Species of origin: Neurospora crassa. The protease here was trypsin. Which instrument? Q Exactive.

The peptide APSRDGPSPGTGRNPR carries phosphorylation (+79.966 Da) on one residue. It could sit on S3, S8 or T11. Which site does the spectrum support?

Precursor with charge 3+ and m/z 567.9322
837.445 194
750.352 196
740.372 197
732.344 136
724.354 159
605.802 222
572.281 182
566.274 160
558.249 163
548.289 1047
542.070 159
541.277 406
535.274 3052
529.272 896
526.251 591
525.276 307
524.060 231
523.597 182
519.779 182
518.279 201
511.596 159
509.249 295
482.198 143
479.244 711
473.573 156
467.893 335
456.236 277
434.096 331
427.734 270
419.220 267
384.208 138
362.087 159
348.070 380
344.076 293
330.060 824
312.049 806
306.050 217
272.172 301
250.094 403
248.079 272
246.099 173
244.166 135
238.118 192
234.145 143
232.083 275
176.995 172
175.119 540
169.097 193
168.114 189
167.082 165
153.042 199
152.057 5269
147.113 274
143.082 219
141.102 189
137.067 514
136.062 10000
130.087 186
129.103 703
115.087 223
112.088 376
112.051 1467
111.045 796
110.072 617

The modification is assigned to S3: APS[Phospho]RDGPSPGTGRNPR. What is seen for y10++ at 519.779, y11++ at 548.289 and y12++ at 605.802 fits S3 and does not fit S8. The modification must be on S3, not on T11, to fit y8++ at 427.734, y11++ at 548.289 and y12++ at 605.802.

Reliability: 0.99
Assigned peaks:
535.27  precursor-H3PO4+++
548.29  y11++
175.12  y1
112.09  immonium R-NH3
272.17  y2
509.25  b5-H3PO4
456.24  y13+++
427.73  y8++
419.22  y8-NH3++
605.80  y12++
740.37  y7-NH3
750.35  b8-H3PO4
169.10  b2
238.12  b3-H3PO4
141.10  a2
519.78  y10++
566.27  b6-H3PO4